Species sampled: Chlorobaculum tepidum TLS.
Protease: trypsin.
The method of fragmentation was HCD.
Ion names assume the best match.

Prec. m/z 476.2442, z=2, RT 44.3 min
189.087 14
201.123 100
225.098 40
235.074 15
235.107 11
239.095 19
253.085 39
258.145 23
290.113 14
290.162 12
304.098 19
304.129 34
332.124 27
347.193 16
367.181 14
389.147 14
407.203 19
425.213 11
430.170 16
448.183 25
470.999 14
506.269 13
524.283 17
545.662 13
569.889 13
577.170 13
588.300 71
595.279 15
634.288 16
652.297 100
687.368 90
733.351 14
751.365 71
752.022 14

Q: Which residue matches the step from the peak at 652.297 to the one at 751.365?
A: Here the gap is 99.068, a match for valine (V) with its residue mass of 99.068.

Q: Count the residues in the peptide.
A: The peptide is 9 residues long.

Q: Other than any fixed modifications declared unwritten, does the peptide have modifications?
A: Yes. Modification(s): oxidation on M6.

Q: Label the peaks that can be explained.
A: y3 at 347.193; y5 at 595.279; y6 at 652.297; y7 at 751.365; b2 at 201.123; y2-H2O at 258.145; y6-CH4SO at 588.300; y6-H2O at 634.288; y7-CH4SO at 687.368; y7-H2O at 733.351; y7-H2O++ at 367.181

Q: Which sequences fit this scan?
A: {"SLVGTM[Oxidation]AEK": 0.99}

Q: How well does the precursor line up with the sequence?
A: The calculated m/z comes out at 476.2444, for an error of -0.5 ppm.

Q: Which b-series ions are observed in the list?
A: b2.

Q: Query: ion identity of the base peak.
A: The ion y6 gives the peak at m/z 652.297; it corresponds to the last 6 residues (GTMAEK), charge 1+.

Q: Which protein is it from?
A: ROK family protein (CT0008, Q8KGG0), residues 47 to 55.